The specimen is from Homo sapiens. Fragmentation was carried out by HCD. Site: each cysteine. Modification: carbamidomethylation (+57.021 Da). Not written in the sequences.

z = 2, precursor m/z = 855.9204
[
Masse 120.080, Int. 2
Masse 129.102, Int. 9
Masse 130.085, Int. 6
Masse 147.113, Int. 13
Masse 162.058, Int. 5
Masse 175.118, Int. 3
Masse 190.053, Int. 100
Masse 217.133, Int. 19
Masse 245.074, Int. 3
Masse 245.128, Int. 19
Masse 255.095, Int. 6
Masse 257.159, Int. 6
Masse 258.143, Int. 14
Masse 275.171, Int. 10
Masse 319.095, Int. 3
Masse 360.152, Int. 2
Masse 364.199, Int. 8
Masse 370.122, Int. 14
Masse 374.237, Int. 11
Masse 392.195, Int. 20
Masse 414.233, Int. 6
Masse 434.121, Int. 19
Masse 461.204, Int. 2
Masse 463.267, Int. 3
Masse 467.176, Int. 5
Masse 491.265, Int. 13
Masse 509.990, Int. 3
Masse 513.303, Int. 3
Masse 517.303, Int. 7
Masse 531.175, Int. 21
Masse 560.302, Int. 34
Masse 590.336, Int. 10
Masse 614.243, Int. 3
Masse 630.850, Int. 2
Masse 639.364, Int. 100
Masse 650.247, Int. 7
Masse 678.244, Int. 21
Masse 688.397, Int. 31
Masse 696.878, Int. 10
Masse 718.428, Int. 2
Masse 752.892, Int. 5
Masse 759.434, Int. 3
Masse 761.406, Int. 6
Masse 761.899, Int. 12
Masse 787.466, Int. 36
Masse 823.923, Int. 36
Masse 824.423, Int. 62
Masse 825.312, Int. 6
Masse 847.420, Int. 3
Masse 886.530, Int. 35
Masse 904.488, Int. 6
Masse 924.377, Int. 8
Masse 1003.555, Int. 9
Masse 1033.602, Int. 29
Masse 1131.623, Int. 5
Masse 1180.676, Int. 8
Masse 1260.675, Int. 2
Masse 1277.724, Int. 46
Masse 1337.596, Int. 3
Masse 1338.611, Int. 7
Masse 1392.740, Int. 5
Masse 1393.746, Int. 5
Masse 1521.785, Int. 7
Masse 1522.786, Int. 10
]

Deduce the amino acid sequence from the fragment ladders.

With a charge of 2+, the precursor at m/z 855.9204 amounts to 1709.826 Da as a neutral molecule.

y ions in order from the C-terminus, measured from water plus a proton (19.018):
y1 147.113: +128.095 = K
y2 275.171: +128.058 = Q
y3 374.237: +99.066 = V
y ion 560.302: +186.065 = a mass that would fit W, or A + D, or E + G
y ion 688.397: +128.095 = K
y ion 787.466: +99.069 = V
y ion 886.530: +99.064 = V
y ion 1033.602: +147.072 = F
y ion 1180.676: +147.074 = F
y ion 1277.724: +97.048 = P
y ion 1392.740: +115.016 = D
y ion 1521.785: +129.045 = E
Beyond the last y ion, up to the whole peptide (MH+): 189.05 = M(+15.99) with the terminal +42.01

In the b series, reading runs from the N-terminus and begins at a proton (1.007):
b1 190.053: +189.046 = M(+15.99) with the terminal +42.01
b2 319.095: +129.042 = E
b3 434.121: +115.026 = D
b4 531.175: +97.054 = P
b5 678.244: +147.069 = F
b6 825.312: +147.068 = F
b7 924.377: +99.065 = V
b ion 1337.596: +413.219 = a gap (residues unknown)
From the last b ion to the whole peptide (MH+ - H2O): 355.23 = a gap (residues unknown)

Result: [+42.0106]-M[+15.9949]EDPFFVVK<186.065>VQK, incomplete where a mass is shown.

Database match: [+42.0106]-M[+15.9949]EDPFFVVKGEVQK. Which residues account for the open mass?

- GE: calculated 186.064, observed 186.065
The peptide's calculated mass is 1709.833 Da.

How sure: confident, 99%
Peak annotations: 120.080 -> immonium F, 129.102 -> y1-H2O, 130.085 -> y1-NH3, 147.113 -> y1, 162.058 -> a1, 190.053 -> b1, 217.133 -> int PF-CO, 245.074 -> int ED, 245.128 -> int PF, 255.095 -> b2-CH4SO, 257.159 -> y2-H2O, 258.143 -> y2-NH3, 275.171 -> y2, 319.095 -> b2, 360.152 -> int DPF, 370.122 -> b3-CH4SO, 374.237 -> y3, 392.195 -> int PFF, 414.233 -> int VKGE, 434.121 -> b3, 467.176 -> b4-CH4SO, 491.265 -> int PFFV, 517.303 -> y9^2, 531.175 -> b4, 560.302 -> y5, 590.336 -> int PFFVV, 614.243 -> b5-CH4SO, 630.850 -> y11-NH3^2, 639.364 -> y11^2, 650.247 -> a5, 678.244 -> b5, 688.397 -> y6, 696.878 -> y12^2, 718.428 -> int PFFVVK, 752.892 -> y13-NH3^2, 761.406 -> y13^2, 787.466 -> y7, 823.923 -> precursor-CH4SO^2, 824.423 -> precursor-CH4SO^2 M+1, 825.312 -> b6, 886.530 -> y8, 924.377 -> b7, 1033.602 -> y9, 1180.676 -> y10, 1277.724 -> y11, 1337.596 -> b11, 1392.740 -> y12, 1393.746 -> y12 M+1, 1521.785 -> y13, 1522.786 -> y13 M+1